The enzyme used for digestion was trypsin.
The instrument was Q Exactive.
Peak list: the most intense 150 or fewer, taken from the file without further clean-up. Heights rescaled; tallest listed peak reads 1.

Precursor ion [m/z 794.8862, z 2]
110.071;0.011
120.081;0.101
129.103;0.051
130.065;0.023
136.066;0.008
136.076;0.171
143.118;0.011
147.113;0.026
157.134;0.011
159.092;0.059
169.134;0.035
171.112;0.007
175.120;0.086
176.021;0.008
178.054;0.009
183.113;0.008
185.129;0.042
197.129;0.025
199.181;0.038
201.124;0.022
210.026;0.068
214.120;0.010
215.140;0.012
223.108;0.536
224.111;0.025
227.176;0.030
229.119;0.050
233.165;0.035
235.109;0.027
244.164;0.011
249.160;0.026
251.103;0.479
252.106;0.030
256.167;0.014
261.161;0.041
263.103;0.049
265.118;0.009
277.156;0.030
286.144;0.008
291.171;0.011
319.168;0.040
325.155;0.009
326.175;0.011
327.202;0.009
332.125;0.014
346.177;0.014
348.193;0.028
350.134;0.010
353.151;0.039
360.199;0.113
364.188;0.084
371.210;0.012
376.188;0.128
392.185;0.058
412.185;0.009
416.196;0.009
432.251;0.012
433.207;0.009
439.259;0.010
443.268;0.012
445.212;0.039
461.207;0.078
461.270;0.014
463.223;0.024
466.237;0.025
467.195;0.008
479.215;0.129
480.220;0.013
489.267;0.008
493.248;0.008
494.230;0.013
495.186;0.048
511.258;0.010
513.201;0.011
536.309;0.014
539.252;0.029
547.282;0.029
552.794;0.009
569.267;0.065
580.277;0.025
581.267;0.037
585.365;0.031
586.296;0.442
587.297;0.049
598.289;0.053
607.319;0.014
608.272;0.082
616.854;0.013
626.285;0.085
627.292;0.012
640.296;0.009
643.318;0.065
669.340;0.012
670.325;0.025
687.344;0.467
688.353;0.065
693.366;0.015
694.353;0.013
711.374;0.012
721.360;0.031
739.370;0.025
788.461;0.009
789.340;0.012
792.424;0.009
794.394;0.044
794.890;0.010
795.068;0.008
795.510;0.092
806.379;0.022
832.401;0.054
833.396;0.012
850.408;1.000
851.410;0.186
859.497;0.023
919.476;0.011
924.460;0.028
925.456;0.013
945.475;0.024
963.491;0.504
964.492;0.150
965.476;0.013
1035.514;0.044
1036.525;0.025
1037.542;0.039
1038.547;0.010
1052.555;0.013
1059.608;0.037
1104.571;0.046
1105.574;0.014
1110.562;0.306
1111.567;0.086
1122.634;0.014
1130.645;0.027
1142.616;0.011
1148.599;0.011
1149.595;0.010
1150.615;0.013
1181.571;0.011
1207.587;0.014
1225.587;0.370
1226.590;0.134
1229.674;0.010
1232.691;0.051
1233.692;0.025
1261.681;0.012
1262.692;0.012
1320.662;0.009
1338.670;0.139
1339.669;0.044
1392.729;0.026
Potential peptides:
#1 SYLDFIYTPEGQR (tentative, 50%)
#2 SYLDFLYTPEGQR (tentative, 50%)
Leucine and isoleucine cannot be told apart here.
Measured neutral mass: 1587.758 Da
Marked peaks (first sequence): 120.081 is F immonium, 136.076 is Y immonium, 175.120 is y1+, 201.124 is internal LD-CO, 223.108 is a2+, 224.111 is a2+ M+1, 229.119 is internal LD, 233.165 is internal FI-CO, 235.109 is internal DF-CO, 249.160 is internal YL-CO, 251.103 is b2+, 252.106 is b2+ M+1, 261.161 is internal FI, 263.103 is internal DF, 265.118 is internal YT, 277.156 is internal YL, 346.177 is b3-H2O+, 360.199 is y3+, 364.188 is b3+, 376.188 is internal LDF, 392.185 is internal YLD, 412.185 is internal PEGQ, 461.207 is b4-H2O+, 479.215 is b4+, 480.220 is b4+ M+1, 539.252 is internal YLDF, 569.267 is y5-NH3+, 586.296 is y5+, 587.297 is y5+ M+1, 598.289 is a5+, 608.272 is b5-H2O+, 626.285 is b5+, 627.292 is b5+ M+1, 669.340 is y6-H2O+, 687.344 is y6+, 688.353 is y6+ M+1, 711.374 is a6+, 721.360 is b6-H2O+, 739.370 is b6+, 794.890 is prec++, 832.401 is y7-H2O+, 850.408 is y7+, 851.410 is y7+ M+1, 945.475 is y8-H2O+, 963.491 is y8+, 964.492 is y8+ M+1, 1110.562 is y9+, 1111.567 is y9+ M+1, 1207.587 is y10-H2O+, 1225.587 is y10+, 1226.590 is y10+ M+1, 1320.662 is y11-H2O+, 1338.670 is y11+, 1339.669 is y11+ M+1